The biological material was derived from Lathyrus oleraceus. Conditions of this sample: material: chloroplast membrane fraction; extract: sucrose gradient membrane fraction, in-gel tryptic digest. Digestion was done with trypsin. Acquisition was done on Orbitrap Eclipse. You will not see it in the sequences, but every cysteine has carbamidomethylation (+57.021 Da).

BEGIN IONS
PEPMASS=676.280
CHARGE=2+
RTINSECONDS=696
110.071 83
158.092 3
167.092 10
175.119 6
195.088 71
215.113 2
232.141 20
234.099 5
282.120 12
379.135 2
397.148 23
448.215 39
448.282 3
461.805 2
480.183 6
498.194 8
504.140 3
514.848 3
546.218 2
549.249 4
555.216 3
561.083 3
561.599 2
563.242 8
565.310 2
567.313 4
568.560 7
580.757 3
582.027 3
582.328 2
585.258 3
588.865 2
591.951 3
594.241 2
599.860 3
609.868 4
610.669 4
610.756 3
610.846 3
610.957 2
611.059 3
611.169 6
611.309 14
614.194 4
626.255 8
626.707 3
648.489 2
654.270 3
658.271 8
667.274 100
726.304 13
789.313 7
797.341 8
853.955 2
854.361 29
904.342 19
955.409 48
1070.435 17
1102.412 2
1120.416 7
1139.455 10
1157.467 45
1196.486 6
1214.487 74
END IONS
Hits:
1) HGSDTGAYDSEGR	99%
Modifications: none
Elemental formula: C53H78N18O24
Calculated monoisotopic mass: 1350.5436 Da
Intensity explained: 85%
Backbone bonds with an ion: 11 of 12
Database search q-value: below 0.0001
Source protein: Peroxygenase 5 (KIW84_061258, A0A9D5A3Y6)
Position in protein: 104-116
Species: Pisum sativum
Measured neutral mass: 1350.545 Da
Residues whose order the peaks leave open: S10-E11
Peak identities:
110.071	immonium H
158.092	y1-NH3
167.092	a2
175.119	y1
195.088	b2
215.113	y2-NH3
232.141	y2
282.120	b3
379.135	b4-H2O
397.148	b4
448.215	y4
480.183	b5-H2O
498.194	b5
546.218	y5-NH3
555.216	b6
563.242	y5
626.255	b7
667.274	precursor-H2O++
726.304	y6
789.313	b8
797.341	y7
854.361	y8
904.342	b9
955.409	y9
1070.435	y10
1102.412	b11-H2O
1120.416	b11
1139.455	y11-H2O
1157.467	y11
1196.486	y12-H2O
1214.487	y12